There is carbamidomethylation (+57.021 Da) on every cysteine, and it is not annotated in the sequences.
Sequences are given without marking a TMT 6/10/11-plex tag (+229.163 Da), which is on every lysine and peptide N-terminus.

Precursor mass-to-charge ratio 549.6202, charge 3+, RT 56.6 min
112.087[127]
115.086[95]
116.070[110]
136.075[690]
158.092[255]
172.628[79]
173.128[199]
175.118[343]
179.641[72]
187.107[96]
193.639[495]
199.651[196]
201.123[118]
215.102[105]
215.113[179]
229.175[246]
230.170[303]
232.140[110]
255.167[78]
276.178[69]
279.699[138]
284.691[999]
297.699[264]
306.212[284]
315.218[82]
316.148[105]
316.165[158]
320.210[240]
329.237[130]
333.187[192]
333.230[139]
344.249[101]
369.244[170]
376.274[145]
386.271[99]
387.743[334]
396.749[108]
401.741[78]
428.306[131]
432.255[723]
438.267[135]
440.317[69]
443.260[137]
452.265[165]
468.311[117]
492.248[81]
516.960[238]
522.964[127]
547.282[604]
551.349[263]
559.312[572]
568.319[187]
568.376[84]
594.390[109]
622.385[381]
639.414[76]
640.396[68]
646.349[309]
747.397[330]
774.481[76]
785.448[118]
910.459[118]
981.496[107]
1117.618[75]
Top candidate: RVT[Phospho]AYTVDVTGR, probability 99%
Elemental formula: C65[13C]4H117N19[15N]O24P
Intensity explained: 63%
Bond coverage: 10 of 11
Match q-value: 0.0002
Source protein: Neuroblast differentiation-associated protein AHNAK (AHNAK, Q09666)
Precursor neutral mass: 1645.839 Da
Residues the ladder does not order: V2-T3
Annotated peaks: 175.118 (y1), 232.140 (y2), 333.187 (y3), 432.255 (y4), 547.282 (y5), 646.349 (y6), 747.397 (y7), 910.459 (y8), 981.496 (y9), 386.271 (b1), 193.639 (b1 2+), 158.092 (y1-NH3), 215.113 (y2-NH3), 468.311 (b2-NH3), 568.376 (b3-H3PO4), 284.691 (b3-H3PO4 2+), 639.414 (b4-H3PO4), 320.210 (b4-H3PO4 2+), 401.741 (b5-H3PO4 2+), 452.265 (b6-H3PO4 2+), 492.248 (b6-H2O 2+), 1117.618 (b8-H3PO4), 559.312 (b8-H3PO4 2+), 516.960 (parent-H3PO4 3+), 173.128 (internal TV-CO), 187.107 (internal VD-CO), 201.123 (internal TV), 215.102 (internal VD), 316.148 (internal TVD), 112.087 (imm. R-NH3), 136.075 (imm. Y), 230.170 (intact tag)

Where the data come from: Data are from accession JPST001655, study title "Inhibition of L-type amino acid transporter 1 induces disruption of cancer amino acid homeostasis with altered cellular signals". The sample was obtained from Homo sapiens. Sample details: material: biliary tract cancer cells; strain: KKU-213; time: 30 min; extract: Fe(III)-IMAC phosphopeptide enrichment. Digestion protease: trypsin. The instrument used was Q Exactive.